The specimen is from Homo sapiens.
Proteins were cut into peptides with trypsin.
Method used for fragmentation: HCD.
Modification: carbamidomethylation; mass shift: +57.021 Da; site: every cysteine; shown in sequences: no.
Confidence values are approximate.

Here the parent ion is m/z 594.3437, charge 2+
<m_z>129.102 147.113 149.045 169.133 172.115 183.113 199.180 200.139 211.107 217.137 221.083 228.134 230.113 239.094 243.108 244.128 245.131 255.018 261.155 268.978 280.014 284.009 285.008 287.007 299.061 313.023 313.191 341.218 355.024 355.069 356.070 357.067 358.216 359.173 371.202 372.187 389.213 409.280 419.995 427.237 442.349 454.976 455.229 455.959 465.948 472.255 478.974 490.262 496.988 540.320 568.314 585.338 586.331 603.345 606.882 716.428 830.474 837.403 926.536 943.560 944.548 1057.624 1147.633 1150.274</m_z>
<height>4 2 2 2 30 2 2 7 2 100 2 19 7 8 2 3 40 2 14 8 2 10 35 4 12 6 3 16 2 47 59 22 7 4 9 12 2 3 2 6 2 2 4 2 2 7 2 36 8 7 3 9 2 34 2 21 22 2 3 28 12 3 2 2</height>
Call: MLLNILTQNK
Probability correct: 99%
Next best: none close
PTMs: none
Formula: C52H94N14O15S
Protein match: Olfactory receptor 7C1 (OR7C1, O76099)
Position in protein: 81-90
Taxon: Homo sapiens
Order taken from the database: M1-L2
Peak identities: y1 = 147.113, y2 = 261.155, y3 = 389.213, y4 = 490.262, y5 = 603.345, y6 = 716.428, y7 = 830.474, y8 = 943.560, b2 = 245.131, b3 = 358.216, b4 = 472.255, b5 = 585.338, y1-H2O = 129.102, y2-NH3 = 244.128, y3-H2O = 371.202, y3-NH3 = 372.187, y8-NH3 = 926.536, b4-NH3 = 455.229, b5-NH3 = 568.314, a2 = 217.137, int(LN-CO) = 200.139, int(LN) = 228.134, int(TQ) = 230.113, int(QN) = 243.108, int(LLN) = 341.218